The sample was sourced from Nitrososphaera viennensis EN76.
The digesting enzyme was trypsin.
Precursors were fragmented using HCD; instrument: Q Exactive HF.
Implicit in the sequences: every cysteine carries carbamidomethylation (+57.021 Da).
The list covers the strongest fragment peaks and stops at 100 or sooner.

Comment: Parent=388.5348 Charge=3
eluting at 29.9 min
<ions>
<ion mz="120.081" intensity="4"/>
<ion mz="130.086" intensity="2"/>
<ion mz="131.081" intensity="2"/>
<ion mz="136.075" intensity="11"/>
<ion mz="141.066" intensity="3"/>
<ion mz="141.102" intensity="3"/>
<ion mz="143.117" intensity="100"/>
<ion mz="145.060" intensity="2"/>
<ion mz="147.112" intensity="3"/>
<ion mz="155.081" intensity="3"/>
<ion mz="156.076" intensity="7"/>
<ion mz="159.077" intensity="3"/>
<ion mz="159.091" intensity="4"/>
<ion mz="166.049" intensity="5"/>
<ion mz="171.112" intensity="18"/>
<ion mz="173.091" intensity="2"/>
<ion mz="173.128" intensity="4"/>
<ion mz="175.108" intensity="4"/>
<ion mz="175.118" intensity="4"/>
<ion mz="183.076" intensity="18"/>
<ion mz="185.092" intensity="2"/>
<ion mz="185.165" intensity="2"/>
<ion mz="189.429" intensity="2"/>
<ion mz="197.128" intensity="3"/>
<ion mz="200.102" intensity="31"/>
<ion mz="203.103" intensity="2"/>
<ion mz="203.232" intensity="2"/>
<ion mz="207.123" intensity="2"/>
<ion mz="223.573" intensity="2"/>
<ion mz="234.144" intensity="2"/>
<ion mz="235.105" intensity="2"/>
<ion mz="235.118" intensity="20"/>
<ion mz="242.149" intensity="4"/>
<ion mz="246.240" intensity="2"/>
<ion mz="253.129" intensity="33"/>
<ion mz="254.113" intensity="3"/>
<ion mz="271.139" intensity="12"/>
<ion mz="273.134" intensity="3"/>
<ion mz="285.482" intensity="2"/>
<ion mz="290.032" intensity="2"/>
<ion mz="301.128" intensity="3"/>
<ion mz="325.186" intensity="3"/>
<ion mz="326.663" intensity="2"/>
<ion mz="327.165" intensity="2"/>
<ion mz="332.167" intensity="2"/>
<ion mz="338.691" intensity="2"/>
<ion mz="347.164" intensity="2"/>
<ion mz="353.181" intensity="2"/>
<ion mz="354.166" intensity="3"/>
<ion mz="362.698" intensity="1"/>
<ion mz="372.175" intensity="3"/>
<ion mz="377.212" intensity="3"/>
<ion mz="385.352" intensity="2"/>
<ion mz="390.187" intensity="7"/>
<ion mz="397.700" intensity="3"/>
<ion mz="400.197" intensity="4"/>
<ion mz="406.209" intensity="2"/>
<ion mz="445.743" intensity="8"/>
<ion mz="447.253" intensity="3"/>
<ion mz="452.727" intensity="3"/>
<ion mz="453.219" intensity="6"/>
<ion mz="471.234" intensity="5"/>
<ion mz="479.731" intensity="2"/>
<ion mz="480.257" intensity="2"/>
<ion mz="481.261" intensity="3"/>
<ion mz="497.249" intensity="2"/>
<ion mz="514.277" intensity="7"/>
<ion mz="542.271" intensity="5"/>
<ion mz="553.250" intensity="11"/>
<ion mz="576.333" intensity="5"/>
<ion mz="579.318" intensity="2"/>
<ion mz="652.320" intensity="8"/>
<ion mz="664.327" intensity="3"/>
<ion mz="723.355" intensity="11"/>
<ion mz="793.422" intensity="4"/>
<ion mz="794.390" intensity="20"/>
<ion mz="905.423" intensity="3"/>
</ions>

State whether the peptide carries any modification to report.
No.

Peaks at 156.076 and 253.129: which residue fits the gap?
Delta = 97.053; match: proline (P) (residue mass 97.053).

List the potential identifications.
GIAQAAVYHPH
Estimated probability: 99%

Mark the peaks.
[(136.075, "imm Y"), (143.117, "a2"), (156.076, "y1"), (171.112, "b2"), (200.102, "int. AQ"), (235.118, "y2-H2O"), (242.149, "b3"), (253.129, "y2"), (271.139, "int. AQA"), (273.134, "int. YH-CO"), (301.128, "int. YH"), (326.663, "y5^2"), (353.181, "b4-NH3"), (372.175, "y3-H2O"), (390.187, "y3"), (397.700, "y7^2"), (400.197, "int. VYH"), (453.219, "y8-NH3^2"), (471.234, "int. AVYH"), (497.249, "y9^2"), (553.250, "y4"), (652.320, "y5"), (723.355, "y6"), (794.390, "y7"), (905.423, "y8-NH3")]

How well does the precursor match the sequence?
Against the calculated m/z of 388.5367, the error is -5.0 ppm.